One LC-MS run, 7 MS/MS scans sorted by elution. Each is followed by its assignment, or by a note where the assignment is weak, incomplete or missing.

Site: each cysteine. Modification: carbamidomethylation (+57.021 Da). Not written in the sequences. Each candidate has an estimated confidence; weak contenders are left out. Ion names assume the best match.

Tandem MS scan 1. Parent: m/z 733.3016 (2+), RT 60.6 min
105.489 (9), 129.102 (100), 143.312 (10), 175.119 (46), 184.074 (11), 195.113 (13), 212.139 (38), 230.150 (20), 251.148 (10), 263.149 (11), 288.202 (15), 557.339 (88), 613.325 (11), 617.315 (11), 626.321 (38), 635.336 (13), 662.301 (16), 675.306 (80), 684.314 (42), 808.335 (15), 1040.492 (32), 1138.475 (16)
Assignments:
175.12: y_1
288.20: y_2
557.34: y_5
230.15: b_2
1138.48: y_10-H3PO4
212.14: b_2-H2O
684.31: p-H3PO4^2
Top hit: KTSEES(+79.97)S(+79.97)PTAIR - low, 55%; alternatively KTS(+79.97)EESS(+79.97)PTAIR - very low, 30%; alternatively KTS(+79.97)EES(+79.97)SPTAIR - very low, 5%
Same sequence; the site is what is uncertain.
Neutral mass: 1464.589 Da

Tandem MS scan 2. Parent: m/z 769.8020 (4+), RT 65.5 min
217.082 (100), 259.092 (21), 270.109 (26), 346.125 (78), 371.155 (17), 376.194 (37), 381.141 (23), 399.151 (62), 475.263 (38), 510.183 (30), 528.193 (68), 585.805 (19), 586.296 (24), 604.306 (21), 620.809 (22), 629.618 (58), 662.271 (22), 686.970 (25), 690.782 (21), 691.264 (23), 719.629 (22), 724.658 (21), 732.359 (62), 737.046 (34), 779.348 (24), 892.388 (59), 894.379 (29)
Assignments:
376.19: y_3
475.26: y_4
604.31: y_5
732.36: y_6
892.39: y_7
586.30: y_5-H2O
270.11: b_3-H3PO4
399.15: b_4-H3PO4
528.19: b_5-H3PO4
691.26: b_6-H3PO4
259.09: internal EE
Top hit: EAS(+79.97)EEYIGDHSRPNSAS(+79.97)GHCQEVSNR - very low, 25%; alternatively EAS(+79.97)EEYIGDHSRPNS(+79.97)ASGHCQEVSNR - very low, 20%; alternatively EAS(+79.97)EEYIGDHS(+79.97)RPNSASGHCQEVSNR - very low, 15%; alternatively EASEEYIGDHS(+79.97)RPNSAS(+79.97)GHCQEVSNR - very low, 10%; alternatively none of these - very low, 30%
Same sequence; the site is what is uncertain.
Neutral mass: 3075.179 Da

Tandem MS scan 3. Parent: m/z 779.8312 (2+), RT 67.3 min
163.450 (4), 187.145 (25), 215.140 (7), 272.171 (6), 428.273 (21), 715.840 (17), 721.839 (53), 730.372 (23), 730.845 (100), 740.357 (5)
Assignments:
272.17: y_2
428.27: y_3
215.14: b_2
187.15: a_2
730.85: p-H3PO4^2
Top hit: TLS(+79.97)SSMEEADRPR - very low, 30%; alternatively TLSS(+79.97)SMEEADRPR - very low, 30%; alternatively TLSSS(+79.97)MEEADRPR - very low, 25%; alternatively none of these - very low, 15%
Same sequence; the site is what is uncertain.
Neutral mass: 1557.648 Da

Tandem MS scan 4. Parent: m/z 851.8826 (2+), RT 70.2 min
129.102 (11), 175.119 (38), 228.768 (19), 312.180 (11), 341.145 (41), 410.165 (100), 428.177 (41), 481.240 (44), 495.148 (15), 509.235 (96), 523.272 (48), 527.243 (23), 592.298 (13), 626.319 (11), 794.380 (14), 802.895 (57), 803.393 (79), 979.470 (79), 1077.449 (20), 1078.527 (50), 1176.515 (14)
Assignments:
175.12: y_1
312.18: y_2
523.27: y_4
1077.45: y_9
1176.52: y_10
341.15: b_4
428.18: b_5
527.24: b_6
626.32: b_7
592.30: y_5-H3PO4
979.47: y_9-H3PO4
1078.53: y_10-H3PO4
410.17: b_5-H2O
509.24: b_6-H2O
802.90: p-H3PO4^2
803.39: p-H3PO4^2 isotope
Top hit: (-17.03)-QTAGSVVSSNVS(+79.97)PNHR - high, 98%
Modifications: cyclisation to pyroglutamate on the N-terminus and phosphorylation on S12
Elemental formula: C66H108N23O28P
Neutral mass: 1701.751 Da

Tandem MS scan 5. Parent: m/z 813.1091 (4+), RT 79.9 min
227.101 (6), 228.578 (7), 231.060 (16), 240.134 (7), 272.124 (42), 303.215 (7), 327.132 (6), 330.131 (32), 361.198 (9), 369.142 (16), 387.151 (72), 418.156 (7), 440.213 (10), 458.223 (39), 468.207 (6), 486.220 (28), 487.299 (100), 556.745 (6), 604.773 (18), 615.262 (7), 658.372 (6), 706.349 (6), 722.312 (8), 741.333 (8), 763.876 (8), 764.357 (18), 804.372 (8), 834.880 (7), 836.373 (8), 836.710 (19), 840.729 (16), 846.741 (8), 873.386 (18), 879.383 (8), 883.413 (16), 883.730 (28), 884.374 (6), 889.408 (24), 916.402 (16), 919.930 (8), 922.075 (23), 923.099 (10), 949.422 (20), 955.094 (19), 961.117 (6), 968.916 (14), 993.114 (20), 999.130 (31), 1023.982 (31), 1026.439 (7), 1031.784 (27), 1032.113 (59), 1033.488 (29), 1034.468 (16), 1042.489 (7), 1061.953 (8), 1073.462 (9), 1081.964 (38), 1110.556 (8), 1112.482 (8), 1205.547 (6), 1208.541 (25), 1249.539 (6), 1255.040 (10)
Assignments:
303.22: y_2
487.30: y_4
741.33: y_6
949.42: y_8
1112.48: y_9
556.75: y_9^2
1249.54: y_10
968.92: y_16^2
1081.96: y_18^2
764.36: y_19^3
836.37: y_21^3
922.08: y_23^3
955.09: y_24^3
1031.78: y_26^3
272.12: b_3
387.15: b_4
486.22: b_5
615.26: b_6
1255.04: b_22^2
834.88: y_14-H3PO4^2
919.93: y_16-H3PO4^2
1073.46: y_18-NH3^2
369.14: b_4-H2O
468.21: b_5-H2O
458.22: a_5
227.10: internal PE
231.06: internal DD
330.13: internal VDD
836.71: y_21^3 isotope
1032.11: y_26^3 isotope
Top hit: GVDDVEQSEKPEGIEEMQHYHASS(+79.97)PSKR - medium, 80%; alternatively GVDDVEQSEKPEGIEEMQHYHAS(+79.97)SPSKR - very low, 15%
Same sequence; the site is what is uncertain.
Neutral mass: 3248.407 Da

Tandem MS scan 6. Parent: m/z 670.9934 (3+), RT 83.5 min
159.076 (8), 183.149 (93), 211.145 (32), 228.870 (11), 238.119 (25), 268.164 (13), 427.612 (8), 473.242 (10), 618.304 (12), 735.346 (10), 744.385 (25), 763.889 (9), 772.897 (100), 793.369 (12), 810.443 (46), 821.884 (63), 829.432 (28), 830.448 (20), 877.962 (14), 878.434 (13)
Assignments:
810.44: y_8
793.37: y_14^2
821.88: y_15^2
618.30: y_17^3
159.08: b_2
744.39: y_14-H3PO4^2
772.90: y_15-H3PO4^2
829.43: y_16-H3PO4^2
877.96: y_17-H3PO4^2
238.12: b_3-H2O
183.15: internal PL-CO
211.15: internal PL
268.16: internal PLG
Top hit: ASPLGPERPES(+79.97)PSGSPLPR - fairly high, 90%
Modifications: phosphorylation on S11
Elemental formula: C83H136N25O31P
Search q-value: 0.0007
Neutral mass: 2009.958 Da

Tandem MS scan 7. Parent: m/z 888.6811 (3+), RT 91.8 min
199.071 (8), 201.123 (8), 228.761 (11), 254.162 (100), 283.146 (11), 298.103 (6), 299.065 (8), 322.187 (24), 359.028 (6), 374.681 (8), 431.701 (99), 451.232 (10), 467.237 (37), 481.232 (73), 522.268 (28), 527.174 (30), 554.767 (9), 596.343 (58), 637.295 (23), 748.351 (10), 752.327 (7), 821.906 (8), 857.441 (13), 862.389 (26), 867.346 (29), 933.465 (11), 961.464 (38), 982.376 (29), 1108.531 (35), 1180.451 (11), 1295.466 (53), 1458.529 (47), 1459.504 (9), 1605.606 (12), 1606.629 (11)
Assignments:
322.19: y_2
451.23: y_3
522.27: y_4
637.30: y_5
752.33: y_6
867.35: y_7
982.38: y_8
254.16: b_2
748.35: b_6
374.68: b_6^2
862.39: b_7
431.70: b_7^2
961.46: b_8
481.23: b_8^2
1108.53: b_9
554.77: b_9^2
1180.45: y_10-H3PO4
1295.47: y_11-H3PO4
1458.53: y_12-H3PO4
1605.61: y_13-H3PO4
933.47: a_8
Top hit: RPHNQDNVFYDS(+79.97)EDDDDAEFR - high, 99%
Modifications: phosphorylation on S12
Elemental formula: C108H151N32O46P
Neutral mass: 2663.021 Da

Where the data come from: Origin (species): Caenorhabditis elegans. Proteins were proteolysed with trypsin. Setup: Q Exactive HF, HCD.